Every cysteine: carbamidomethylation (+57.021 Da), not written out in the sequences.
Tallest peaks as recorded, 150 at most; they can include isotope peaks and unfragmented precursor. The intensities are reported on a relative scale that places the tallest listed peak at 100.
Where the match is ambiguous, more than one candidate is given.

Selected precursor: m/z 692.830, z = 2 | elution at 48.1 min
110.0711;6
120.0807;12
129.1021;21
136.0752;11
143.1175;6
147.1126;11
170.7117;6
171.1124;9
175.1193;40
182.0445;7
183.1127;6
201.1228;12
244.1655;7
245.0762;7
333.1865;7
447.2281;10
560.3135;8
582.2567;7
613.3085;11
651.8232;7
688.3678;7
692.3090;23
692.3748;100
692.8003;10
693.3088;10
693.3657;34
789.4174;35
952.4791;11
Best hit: VADM[Oxidation]YTQLNASR
Conf.: 99%
Other contenders: n/a
Mods: oxidation on M4
Chemical formula: C57H93N17O21S
Theoretical neutral mass: 1383.6453 Da
Explained intensity: 33%
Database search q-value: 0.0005
Stretches of unproven order: V1-A2, D3-M4, A10-S11
Fragment assignments: 175.1193 y1+, 789.4174 y7+, 952.4791 y8+, 136.0752 imm(Y), 447.2281 y4+, 171.1124 b2+, 560.3135 y5+, 688.3678 y6+, 333.1865 y3+, 143.1175 a2+

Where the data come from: Digestion enzyme: trypsin. Which instrument? Q Exactive HF.